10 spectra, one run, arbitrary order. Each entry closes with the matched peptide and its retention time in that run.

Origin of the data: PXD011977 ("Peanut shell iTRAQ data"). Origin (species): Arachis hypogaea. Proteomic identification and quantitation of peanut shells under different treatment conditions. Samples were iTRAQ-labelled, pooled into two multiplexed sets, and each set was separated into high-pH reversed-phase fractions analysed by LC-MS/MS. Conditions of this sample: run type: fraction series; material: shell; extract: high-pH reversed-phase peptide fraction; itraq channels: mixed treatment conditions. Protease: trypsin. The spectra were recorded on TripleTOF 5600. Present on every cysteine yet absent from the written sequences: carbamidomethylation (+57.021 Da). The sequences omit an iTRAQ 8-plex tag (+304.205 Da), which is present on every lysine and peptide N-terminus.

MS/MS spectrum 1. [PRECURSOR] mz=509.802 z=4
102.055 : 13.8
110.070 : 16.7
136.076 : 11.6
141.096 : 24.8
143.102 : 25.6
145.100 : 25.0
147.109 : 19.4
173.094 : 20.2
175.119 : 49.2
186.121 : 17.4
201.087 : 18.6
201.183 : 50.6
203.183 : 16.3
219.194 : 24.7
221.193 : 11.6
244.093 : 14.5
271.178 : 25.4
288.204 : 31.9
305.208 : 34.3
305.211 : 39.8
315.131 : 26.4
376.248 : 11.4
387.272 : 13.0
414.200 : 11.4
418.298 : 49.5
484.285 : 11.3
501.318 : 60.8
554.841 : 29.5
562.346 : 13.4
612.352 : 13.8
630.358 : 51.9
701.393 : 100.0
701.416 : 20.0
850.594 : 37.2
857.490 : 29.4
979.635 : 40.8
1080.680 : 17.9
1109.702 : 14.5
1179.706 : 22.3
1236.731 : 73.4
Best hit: LKEEAGVAENVIR
Certainty: 99%
Fragment assignments:
mz,ion
102.06,imm E
173.09,int(EA-CO)
175.12,y1
201.09,int(EA)
244.09,int(EN)
271.18,y2-NH3
288.20,y2
305.21,whole tag
315.13,int(AEN)
387.27,y3
414.20,int(VAEN)
418.30,b1
484.29,y4-NH3
501.32,y4
554.84,b4²⁺
562.35,int(KE)
612.35,y5-H2O
630.36,y5
701.39,y6
850.59,b2
857.49,y8
979.64,b3
1179.71,b5
1236.73,b6
RT: 21.7 min

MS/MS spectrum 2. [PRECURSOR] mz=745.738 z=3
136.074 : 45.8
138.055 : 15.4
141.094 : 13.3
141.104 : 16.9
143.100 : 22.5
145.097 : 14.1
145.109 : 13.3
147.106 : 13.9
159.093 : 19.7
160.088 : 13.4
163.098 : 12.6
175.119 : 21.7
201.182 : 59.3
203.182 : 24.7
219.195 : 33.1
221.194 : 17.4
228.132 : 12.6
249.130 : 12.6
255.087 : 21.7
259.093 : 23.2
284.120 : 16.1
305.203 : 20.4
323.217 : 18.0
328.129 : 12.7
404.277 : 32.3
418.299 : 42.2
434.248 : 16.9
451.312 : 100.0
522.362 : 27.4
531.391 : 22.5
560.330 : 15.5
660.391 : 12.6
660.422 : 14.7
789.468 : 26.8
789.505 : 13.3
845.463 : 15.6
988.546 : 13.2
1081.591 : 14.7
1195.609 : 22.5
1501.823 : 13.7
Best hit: LIEEYEGGLEEFAK
Certainty: 99%
Fragment assignments:
mz,ion
136.07,imm Y
418.30,b1
451.31,y1
522.36,y2
531.39,b2
660.42,b3
789.47,b4
1081.59,b6
1195.61,b8
RT: 48.6 min

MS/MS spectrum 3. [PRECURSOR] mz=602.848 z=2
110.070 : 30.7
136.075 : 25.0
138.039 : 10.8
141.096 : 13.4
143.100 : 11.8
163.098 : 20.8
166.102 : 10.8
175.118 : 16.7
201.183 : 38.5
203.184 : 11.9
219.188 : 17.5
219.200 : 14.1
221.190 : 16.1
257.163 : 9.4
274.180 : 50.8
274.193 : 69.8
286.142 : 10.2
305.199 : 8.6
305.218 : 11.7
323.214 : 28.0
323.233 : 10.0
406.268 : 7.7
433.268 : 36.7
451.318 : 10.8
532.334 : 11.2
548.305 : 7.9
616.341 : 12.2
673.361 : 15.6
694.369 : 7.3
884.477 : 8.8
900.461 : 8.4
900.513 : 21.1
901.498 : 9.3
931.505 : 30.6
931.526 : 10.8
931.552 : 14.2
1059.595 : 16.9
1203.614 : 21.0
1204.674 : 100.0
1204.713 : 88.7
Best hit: QVGGGIDVR
Certainty: 99%
Fragment assignments:
mz,ion
175.12,y1
257.16,y2-NH3
433.27,b1
532.33,b2
616.34,y6
673.36,y7
931.51,b7
RT: 8.6 min

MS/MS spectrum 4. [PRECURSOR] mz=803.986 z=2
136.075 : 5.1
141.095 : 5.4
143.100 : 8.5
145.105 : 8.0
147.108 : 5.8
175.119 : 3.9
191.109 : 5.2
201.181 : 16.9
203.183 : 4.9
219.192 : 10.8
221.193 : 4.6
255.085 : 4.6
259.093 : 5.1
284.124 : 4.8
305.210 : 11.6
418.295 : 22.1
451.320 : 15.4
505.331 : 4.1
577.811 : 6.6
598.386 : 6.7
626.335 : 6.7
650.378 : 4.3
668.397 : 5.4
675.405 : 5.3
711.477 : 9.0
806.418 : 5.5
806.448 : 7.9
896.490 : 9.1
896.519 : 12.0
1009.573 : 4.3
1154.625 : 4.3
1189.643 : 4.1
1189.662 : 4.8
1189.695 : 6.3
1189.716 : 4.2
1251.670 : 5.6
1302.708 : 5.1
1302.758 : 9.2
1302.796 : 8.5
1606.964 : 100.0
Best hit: ISYLDIFK
Certainty: 99%
Fragment assignments:
mz,ion
136.08,imm Y
418.30,b1
451.32,y1
505.33,b2
598.39,y2
650.38,b3-H2O
668.40,b3
711.48,y3
896.49,b5
1009.57,b6
1189.66,y7
1606.96,precursor
RT: 45.0 min

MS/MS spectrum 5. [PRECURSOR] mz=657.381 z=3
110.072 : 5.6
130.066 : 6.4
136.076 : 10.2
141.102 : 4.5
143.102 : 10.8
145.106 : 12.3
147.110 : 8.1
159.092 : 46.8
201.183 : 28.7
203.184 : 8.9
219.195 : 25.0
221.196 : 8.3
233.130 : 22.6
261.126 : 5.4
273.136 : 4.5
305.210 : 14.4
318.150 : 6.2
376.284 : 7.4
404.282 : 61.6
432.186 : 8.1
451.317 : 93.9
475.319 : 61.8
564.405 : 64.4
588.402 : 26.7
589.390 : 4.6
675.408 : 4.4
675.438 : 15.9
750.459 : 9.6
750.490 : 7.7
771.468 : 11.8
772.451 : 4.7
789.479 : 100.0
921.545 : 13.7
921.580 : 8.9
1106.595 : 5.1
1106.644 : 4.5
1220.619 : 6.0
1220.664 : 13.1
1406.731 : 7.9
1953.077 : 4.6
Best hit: VALSNPYGNWIK
Certainty: 99%
Fragment assignments:
mz,ion
136.08,imm Y
159.09,imm W
233.13,int(PY-CO)
261.13,int(PY)
376.28,a1
404.28,b1
432.19,int(NPYG)
451.32,y1
475.32,b2
564.41,y2
588.40,b3
675.44,b4
750.49,y3
771.47,b5-H2O
772.45,b5-NH3
789.48,b5
921.55,y5
1106.60,b8
1220.66,b9
1406.73,b10
RT: 30.1 min

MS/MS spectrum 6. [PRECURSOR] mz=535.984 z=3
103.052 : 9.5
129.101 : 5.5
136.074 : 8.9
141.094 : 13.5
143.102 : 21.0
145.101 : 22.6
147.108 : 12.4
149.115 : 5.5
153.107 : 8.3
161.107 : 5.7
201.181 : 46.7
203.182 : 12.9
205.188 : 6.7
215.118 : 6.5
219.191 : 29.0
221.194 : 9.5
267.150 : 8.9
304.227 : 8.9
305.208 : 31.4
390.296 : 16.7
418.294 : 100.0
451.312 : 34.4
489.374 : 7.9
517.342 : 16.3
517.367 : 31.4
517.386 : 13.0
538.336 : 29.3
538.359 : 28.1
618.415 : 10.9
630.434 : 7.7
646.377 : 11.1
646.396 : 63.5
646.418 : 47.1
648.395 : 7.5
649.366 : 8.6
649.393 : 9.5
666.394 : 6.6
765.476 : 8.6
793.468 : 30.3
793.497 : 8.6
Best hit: IVEFFQSK
Certainty: 99%
Fragment assignments:
mz,ion
390.30,a1
418.29,b1
451.31,y1
489.37,a2
517.37,b2
538.36,y2
618.42,a3
646.42,b3
648.40,y3-H2O
649.39,y3-NH3
765.48,a4
793.47,b4
RT: 39.1 min

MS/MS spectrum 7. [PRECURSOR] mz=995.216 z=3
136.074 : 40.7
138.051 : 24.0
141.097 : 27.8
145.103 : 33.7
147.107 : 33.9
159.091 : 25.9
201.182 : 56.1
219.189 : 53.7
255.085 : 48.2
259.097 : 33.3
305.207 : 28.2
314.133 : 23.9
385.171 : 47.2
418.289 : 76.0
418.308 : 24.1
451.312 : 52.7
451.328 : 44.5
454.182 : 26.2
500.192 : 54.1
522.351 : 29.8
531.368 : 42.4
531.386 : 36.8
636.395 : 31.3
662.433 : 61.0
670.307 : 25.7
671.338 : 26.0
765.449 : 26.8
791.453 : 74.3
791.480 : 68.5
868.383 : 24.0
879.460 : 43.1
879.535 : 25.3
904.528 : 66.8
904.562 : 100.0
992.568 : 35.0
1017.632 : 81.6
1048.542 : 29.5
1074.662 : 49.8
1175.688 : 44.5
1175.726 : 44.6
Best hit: LLMELIGTPSEADLGFLNENAK
Certainty: 99%
Fragment assignments:
mz,ion
314.13,int(PSE)
385.17,int(PSEA)
418.29,b1
451.31,y1
522.35,y2
531.39,b2
636.40,y3
662.43,b3
765.45,y4
791.45,b4
904.56,b5
992.57,y6
1017.63,b6
1074.66,b7
1175.69,b8
RT: 57.9 min

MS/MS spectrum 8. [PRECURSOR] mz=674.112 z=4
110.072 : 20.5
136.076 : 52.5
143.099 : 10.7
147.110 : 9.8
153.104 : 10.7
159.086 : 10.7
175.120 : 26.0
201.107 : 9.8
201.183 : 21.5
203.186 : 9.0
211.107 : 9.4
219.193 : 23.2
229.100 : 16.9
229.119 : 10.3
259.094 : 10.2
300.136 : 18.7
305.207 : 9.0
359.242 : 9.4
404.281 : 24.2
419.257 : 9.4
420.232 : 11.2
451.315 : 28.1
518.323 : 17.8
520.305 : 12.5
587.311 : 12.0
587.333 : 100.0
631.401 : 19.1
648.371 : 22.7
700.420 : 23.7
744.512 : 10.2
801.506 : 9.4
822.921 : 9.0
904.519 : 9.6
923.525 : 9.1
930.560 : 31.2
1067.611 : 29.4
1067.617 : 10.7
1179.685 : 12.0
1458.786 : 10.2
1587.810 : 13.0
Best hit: VNLIGEHIDYEGYSVLPMAIR
Certainty: 99%
Fragment assignments:
mz,ion
110.07,imm H
136.08,imm Y
175.12,y1
201.11,int(PM-CO)
229.10,int(PM)
229.12,int(ID)
300.14,int(PMA)
359.24,y3
404.28,b1
518.32,b2
587.33,y5
631.40,b3
648.37,b9²⁺
700.42,y6
801.51,b5
822.92,b12²⁺
930.56,b6
1067.62,b7
1458.79,b10
1587.81,b11
RT: 47.5 min

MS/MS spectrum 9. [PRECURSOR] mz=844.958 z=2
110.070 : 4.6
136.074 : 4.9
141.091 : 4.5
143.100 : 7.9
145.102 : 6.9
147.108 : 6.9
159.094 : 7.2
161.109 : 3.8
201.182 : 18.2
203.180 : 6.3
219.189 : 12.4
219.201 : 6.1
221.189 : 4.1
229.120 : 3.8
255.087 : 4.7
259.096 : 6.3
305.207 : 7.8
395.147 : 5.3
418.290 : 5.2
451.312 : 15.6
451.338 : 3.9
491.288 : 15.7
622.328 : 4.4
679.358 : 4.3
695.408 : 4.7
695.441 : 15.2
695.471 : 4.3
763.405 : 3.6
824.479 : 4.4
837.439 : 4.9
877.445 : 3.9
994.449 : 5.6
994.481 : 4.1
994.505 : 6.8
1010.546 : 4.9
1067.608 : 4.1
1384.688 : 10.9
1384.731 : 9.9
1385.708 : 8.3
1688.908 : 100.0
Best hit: WMGWEPFK
Certainty: 99%
Fragment assignments:
mz,ion
159.09,imm W
451.31,y1
491.29,b1
622.33,b2
679.36,b3
695.44,y3
824.48,y4
994.48,b5
1010.55,y5
1688.91,precursor
RT: 42.1 min

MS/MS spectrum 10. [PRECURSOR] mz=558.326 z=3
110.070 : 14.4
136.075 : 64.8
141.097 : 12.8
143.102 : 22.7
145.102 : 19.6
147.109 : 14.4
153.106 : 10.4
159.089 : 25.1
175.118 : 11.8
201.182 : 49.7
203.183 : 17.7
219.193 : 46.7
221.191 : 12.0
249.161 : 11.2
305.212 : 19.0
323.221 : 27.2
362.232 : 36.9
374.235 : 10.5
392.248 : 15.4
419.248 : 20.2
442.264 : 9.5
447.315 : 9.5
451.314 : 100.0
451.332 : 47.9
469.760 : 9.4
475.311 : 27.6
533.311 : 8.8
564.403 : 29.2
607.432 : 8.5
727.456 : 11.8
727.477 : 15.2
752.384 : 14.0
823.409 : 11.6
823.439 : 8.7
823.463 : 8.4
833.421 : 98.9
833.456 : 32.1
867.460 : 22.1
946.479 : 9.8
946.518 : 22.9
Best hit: GLQDDIYIK
Certainty: 99%
Fragment assignments:
mz,ion
136.08,imm Y
305.21,whole tag
362.23,b1
447.32,a2
451.31,y1
475.31,b2
564.40,y2
727.46,y3
833.42,b5
946.52,b6
RT: 19.7 min